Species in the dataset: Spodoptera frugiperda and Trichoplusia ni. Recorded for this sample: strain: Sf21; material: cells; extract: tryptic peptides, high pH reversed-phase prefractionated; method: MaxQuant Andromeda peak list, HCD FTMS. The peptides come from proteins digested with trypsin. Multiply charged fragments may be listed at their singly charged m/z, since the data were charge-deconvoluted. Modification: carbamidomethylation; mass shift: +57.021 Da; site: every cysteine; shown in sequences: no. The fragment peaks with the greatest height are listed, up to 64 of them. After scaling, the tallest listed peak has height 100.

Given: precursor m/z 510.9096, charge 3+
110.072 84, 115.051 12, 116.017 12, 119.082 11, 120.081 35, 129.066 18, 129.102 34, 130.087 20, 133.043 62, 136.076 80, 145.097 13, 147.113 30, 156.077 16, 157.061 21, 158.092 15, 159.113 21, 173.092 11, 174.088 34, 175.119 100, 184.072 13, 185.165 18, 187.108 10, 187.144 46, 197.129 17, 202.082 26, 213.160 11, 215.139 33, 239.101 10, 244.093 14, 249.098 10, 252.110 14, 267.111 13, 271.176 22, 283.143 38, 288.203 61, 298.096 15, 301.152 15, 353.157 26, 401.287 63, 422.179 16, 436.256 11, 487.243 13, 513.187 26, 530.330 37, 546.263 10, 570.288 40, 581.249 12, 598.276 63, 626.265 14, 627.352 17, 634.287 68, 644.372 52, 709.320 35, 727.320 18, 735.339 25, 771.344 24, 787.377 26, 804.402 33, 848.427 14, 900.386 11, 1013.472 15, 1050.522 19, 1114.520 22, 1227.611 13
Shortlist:
1. TNHCLTCNEIIR (confidence 99%)
Chemical formula: C61H103N21O21S2
Monoisotopic mass: 1529.7079 Da
Mass error: -0.6 ppm
Matched intensity: 41%
Bonds covered: 9 of 11
Precursor neutral mass: 1529.707 Da
Order taken from the database: T1-H3
Fragment assignments:
mz,ion
110.072,imm H
133.043,imm C(cam)
158.092,y1-NH3
175.119,y1
271.176,y2-NH3
288.203,y2
353.157,b3
401.287,y3
513.187,b4
530.330,y4
598.276,a5
626.265,b5
627.352,y5-NH3
644.372,y5
727.320,b6
787.377,y6-NH3
804.402,y6